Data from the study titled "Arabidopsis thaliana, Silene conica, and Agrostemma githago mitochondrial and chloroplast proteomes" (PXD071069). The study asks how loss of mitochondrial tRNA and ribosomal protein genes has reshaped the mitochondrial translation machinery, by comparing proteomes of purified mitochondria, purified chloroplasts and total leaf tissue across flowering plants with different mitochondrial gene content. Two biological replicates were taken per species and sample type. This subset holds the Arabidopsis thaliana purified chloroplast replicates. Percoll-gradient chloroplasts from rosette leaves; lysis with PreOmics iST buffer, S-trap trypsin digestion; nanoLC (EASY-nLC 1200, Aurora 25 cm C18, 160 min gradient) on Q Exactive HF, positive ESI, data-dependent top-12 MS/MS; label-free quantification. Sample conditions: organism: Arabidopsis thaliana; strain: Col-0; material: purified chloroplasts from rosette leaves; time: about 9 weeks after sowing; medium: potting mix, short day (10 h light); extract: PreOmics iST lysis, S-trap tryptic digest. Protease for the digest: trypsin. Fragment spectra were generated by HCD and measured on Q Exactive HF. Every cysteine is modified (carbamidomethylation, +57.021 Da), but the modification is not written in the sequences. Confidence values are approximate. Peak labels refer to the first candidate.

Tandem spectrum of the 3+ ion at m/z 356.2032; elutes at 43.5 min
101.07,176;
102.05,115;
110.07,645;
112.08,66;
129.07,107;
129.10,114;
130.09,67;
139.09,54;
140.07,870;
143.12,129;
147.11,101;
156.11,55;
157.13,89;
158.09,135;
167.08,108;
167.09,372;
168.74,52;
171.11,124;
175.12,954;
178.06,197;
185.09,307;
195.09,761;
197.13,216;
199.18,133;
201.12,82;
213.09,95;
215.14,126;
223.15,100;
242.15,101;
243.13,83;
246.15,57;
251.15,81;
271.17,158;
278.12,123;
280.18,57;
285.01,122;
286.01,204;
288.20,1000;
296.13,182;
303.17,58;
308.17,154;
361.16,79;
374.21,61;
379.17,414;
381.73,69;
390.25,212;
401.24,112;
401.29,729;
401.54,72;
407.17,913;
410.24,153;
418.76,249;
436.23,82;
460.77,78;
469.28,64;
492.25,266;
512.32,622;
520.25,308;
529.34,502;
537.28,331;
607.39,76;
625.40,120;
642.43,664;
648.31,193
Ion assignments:
175.12 → y1+ +R
288.20 → y2+ +L
401.29 → y3+ +I
529.34 → y4+ +Q
642.43 → y5+ +I
390.25 → y6++ +H
418.76 → y7++ +G
469.28 → y8++ +T
158.09 → y1-NH3+
271.17 → y2-NH3+
512.32 → y4-NH3+
625.40 → y5-NH3+
381.73 → y6-NH3++
410.24 → y7-NH3++
460.77 → y8-NH3++
213.09 → b2-H2O+
407.17 → b4-H2O+
520.25 → b5-H2O+
648.31 → b6-H2O+
102.05 → a1+
167.09 → GH-CO internal
195.09 → GH internal
223.15 → HI-CO internal
242.15 → IQ internal
251.15 → HI internal
278.12 → TGH-H2O internal
296.13 → TGH internal
308.17 → GHI internal
436.23 → GHIQ internal
101.07 → immonium Q
110.07 → immonium H
Match: ETGHIQILR (high, 99%)
Precursor error: -5.0 ppm | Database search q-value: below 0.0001 | Measured neutral mass: 1065.588 Da | Stretches of unproven order: none